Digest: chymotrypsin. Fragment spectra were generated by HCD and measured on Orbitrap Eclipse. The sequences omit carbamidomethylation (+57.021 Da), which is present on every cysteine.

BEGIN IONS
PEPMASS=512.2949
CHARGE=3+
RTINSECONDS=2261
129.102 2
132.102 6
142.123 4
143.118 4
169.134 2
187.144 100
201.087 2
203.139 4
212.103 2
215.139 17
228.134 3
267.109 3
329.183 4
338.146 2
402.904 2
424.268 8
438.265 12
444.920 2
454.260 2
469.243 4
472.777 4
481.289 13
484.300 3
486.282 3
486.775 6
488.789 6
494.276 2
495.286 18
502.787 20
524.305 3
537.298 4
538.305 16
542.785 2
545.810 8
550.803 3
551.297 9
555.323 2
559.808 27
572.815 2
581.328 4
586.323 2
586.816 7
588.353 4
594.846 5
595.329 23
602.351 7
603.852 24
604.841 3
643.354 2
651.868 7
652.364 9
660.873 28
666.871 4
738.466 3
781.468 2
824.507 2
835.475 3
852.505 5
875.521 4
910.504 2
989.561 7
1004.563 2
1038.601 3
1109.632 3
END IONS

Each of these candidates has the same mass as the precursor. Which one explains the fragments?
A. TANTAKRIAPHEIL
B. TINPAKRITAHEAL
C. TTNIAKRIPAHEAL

B; TINPAKRITAHEAL. Matched ions (b and y): 2 for A, 14 for B and 5 for C.

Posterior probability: 0.99
Peak annotations:
132.10	y1
187.14	a2
201.09	int. EA
203.14	y2
212.10	int. NP
215.14	b2
228.13	int. IN
267.11	int. HE
329.18	b3
338.15	int. AHE
402.90	y11^3
469.24	y4
555.32	y10^2
594.85	y11-H2O^2
602.35	b11^2
603.85	y11^2
651.87	y12-H2O^2
652.36	y12-NH3^2
660.87	y12^2
666.87	b12^2
781.47	b7
910.50	y8
1038.60	y9
1109.63	y10